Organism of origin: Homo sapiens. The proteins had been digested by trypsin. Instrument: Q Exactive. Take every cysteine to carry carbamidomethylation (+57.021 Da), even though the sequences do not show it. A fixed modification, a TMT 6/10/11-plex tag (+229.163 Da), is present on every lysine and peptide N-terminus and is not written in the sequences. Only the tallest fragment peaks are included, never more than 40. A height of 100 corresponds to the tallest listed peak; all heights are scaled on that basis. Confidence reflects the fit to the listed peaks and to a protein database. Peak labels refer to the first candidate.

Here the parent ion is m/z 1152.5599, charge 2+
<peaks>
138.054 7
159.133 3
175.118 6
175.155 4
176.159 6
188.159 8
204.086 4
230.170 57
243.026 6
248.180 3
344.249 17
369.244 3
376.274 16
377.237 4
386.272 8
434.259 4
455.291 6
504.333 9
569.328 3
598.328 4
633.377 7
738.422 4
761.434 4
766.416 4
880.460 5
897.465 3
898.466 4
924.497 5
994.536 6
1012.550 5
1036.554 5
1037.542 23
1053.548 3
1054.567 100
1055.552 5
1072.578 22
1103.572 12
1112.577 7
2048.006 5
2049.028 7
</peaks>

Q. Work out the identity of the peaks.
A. y1 +K (376.27); y2 +Q (504.33); y3 +E (633.38); y4 +Q (761.43); y5 +Y (924.50); y6 +E (1053.55); b1 +R (386.27); b2-98 (455.29); p-98(2+) (1103.57); cleaved tag (230.17)

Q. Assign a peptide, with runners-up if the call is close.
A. RS(+79.97)WGQQAQEYQEQK (confident, 99%)